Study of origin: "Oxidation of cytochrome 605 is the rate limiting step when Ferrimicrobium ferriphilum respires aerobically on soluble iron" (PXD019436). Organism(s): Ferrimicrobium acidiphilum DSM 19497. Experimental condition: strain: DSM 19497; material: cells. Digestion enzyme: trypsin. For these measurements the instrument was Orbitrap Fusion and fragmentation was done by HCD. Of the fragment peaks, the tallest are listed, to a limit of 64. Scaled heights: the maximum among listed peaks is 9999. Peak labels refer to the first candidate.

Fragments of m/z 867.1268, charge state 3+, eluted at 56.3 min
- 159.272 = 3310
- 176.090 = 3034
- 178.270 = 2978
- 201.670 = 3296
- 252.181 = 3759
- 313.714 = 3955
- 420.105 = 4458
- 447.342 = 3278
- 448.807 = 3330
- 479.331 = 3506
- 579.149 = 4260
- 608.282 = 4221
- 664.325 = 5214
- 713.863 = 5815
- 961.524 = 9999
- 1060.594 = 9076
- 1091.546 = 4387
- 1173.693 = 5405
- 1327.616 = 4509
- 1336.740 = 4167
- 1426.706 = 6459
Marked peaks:
| m/z | ion |
|---|---|
| 961.524 | y9 |
| 1060.594 | y10 |
| 1173.693 | y11 |
| 1327.616 | b12 |
| 664.325 | b12++ |
| 1426.706 | b13 |
| 713.863 | b13++ |
Rank 1: YHAEPFGPVDTLVIVDTTAELLAK
Conf.: 0.60
Not ruled out: anything else (0.40)
Measured neutral mass: 2598.359 Da